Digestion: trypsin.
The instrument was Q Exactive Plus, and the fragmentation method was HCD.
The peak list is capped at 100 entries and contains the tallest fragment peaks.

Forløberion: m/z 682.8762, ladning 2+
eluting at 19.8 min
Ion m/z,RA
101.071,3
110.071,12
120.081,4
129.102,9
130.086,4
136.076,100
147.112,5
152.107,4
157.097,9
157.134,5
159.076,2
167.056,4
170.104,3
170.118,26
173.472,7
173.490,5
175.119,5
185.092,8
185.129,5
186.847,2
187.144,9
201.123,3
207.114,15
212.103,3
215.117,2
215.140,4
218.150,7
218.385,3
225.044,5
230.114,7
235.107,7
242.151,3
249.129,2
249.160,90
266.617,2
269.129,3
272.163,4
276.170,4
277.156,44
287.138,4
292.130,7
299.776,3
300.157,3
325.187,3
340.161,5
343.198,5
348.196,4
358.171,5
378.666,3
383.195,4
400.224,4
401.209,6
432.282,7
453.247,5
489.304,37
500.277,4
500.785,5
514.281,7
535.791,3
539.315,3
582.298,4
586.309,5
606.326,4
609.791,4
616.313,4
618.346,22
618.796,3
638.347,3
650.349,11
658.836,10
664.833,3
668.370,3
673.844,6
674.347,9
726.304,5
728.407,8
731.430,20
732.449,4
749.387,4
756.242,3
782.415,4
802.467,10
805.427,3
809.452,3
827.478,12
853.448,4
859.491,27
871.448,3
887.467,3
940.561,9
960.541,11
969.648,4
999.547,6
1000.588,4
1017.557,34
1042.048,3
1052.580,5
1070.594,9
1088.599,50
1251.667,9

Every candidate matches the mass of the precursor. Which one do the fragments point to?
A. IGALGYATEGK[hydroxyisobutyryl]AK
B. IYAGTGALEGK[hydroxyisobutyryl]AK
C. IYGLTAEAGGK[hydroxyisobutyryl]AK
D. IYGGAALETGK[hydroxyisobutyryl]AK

Best fit: B
Counting the matched b and y ions gives 7 for A, 14 for B, 7 for C and 7 for D.

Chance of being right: 90%
Matched peaks: 136.08 Imm-Y, 249.16 a2, 1088.60 y11, 277.16 b2, 489.30 y4, 1017.56 y10, 859.49 y8, 618.35 y5, 731.43 y6, 207.11 internal YA-CO, 960.54 y9, 802.47 y7, 129.10 y1-H2O, 1070.59 y11-H2O, 1251.67 y12, 230.11 internal AGT, 235.11 internal YA, 218.15 y2, 432.28 y3, 292.13 internal YAG, 999.55 y10-H2O, 343.20 internal GK[hydroxyisobutyryl]A, 147.11 y1, 185.13 internal AL, 157.13 internal AL-CO, 616.31 b7-H2O, 348.20 b3, 130.09 y1-NH3, 500.28 y10-H2O++, 272.16 internal GK[hydroxyisobutyryl], 242.15 internal GAL, 201.12 y2-NH3, 212.10 internal AGT-H2O, 535.79 y11-H2O++, 300.16 internal LEG, 159.08 internal GT